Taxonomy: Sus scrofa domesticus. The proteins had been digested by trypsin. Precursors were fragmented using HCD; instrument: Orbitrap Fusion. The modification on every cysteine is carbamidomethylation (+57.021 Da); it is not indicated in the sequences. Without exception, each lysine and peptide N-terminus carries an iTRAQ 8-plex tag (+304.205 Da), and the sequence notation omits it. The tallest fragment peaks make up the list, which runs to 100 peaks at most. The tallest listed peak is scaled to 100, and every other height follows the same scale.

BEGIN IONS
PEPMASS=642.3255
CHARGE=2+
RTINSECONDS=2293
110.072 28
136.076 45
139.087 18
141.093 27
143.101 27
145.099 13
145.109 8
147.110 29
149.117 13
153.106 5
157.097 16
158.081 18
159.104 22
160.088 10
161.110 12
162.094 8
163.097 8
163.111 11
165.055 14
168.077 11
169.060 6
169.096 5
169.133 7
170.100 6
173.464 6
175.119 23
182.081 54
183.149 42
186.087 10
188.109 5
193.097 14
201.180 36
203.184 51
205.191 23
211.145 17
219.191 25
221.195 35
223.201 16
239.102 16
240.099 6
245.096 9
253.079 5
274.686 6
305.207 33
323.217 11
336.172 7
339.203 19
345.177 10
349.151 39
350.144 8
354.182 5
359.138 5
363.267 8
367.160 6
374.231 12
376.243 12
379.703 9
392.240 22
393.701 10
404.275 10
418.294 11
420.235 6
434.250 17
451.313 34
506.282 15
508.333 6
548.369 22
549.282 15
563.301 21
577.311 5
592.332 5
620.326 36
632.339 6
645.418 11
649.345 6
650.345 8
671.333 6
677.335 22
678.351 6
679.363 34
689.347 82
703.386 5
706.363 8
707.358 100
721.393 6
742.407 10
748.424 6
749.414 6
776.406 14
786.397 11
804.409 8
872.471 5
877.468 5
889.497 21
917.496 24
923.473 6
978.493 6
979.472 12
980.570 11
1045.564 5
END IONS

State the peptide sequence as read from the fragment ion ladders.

With a charge of 2+, the precursor at m/z 642.3255 amounts to 1282.636 Da as a neutral molecule.

y series, reading in from the C-terminus, initial value water plus a proton (19.018):
y1 182.081: +163.063 = Y
y2 239.102: +57.021 = G
y3 367.160: +128.058 = Q
MH+ - last y ion: 916.48 = residues left unassigned

b series, reading in from the N-terminus, initial value a proton (1.007):
b1 392.240: +391.233 = S with the terminal +304.21
b2 506.282: +114.042 = N
b3 563.301: +57.019 = G
b4 620.326: +57.025 = G
b5 707.358: +87.032 = S
b6 804.409: +97.051 = P
b7 917.496: +113.087 = L/I
b8 1045.564: +128.068 = Q
MH+ less water exceeds the last b ion by 220.07, corresponding to a gap that fits G + Y (order open)

The assignment is SNGGSPIQGY, and calculation gives its mass as 1282.646 Da. The masses do not tell L from I, so that choice is not read from the ladders.

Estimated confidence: 0.99
Peak identities: b5 707.36, b5-H2O 689.35, y1 182.08, Y immonium 136.08, y3-H2O 349.15, b4 620.33, a5 679.36, b7 917.50, b1 392.24, a7 889.50, b3 563.30, PIQ internal 339.20, y2 239.10, b2 506.28, b6-H2O 786.40, b6 804.41, y3 367.16, b8 1045.56, a4 592.33